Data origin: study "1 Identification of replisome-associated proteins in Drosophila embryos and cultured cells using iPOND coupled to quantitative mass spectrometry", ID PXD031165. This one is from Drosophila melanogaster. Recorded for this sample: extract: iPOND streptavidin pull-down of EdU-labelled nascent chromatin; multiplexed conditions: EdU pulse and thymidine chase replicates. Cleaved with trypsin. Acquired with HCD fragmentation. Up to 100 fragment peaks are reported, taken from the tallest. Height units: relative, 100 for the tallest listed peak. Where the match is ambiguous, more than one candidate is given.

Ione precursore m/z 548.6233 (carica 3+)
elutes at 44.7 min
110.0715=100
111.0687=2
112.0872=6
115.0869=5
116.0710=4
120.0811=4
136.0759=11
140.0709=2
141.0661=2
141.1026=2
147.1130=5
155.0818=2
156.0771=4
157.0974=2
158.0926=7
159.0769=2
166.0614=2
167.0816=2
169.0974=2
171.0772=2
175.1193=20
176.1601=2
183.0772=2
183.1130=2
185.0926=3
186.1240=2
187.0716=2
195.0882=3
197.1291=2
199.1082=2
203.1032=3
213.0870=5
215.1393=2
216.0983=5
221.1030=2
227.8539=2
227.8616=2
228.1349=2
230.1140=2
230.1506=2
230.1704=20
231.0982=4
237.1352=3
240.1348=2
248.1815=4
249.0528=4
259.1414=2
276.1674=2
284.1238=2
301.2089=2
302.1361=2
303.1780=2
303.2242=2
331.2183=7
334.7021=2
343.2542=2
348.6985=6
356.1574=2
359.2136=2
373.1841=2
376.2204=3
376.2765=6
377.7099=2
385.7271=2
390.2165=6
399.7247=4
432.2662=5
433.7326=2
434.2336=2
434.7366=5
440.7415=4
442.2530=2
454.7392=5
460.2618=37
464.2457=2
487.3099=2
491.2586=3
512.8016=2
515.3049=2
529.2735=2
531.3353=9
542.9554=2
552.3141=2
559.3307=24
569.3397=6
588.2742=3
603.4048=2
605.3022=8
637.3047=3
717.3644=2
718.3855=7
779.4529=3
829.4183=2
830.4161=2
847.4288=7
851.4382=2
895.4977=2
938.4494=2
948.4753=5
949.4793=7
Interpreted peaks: 175.1193 = y1, 276.1674 = y2, 491.2586 = y4, 605.3022 = y5, 718.3855 = y6, 847.4288 = y7, 948.4753 = y8, 331.2183 = b1, 460.2618 = b2, 559.3307 = b3, 348.6985 = b4++, 158.0926 = y1-NH3, 259.1414 = y2-NH3, 373.1841 = y3-NH3, 588.2742 = y5-NH3, 829.4183 = y7-H2O, 442.2530 = b2-H2O, 454.7392 = b6-H2O++, 303.2242 = a1, 432.2662 = a2, 531.3353 = a3, 203.1032 = internal-TE-CO, 213.0870 = internal-TE-H2O, 216.0983 = internal-NT, 228.1349 = internal-IN, 231.0982 = internal-TE, 237.1352 = internal-VH, 110.0715 = imm H, 112.0872 = imm R-NH3, 230.1704 = tag ion
Best candidate: (+229.16)-TEVHTEINTNTR
ID confidence: almost certain, 99%
Next best: none found
Calculated mass: 1642.8478 Da
Bond coverage: 10 of 11
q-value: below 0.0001
Source protein: Twinfilin (twf, Q9VFM9)
Taxon: Drosophila melanogaster
Precursor neutral mass: 1642.848 Da
Order not fixed by the main ion series: T9-N10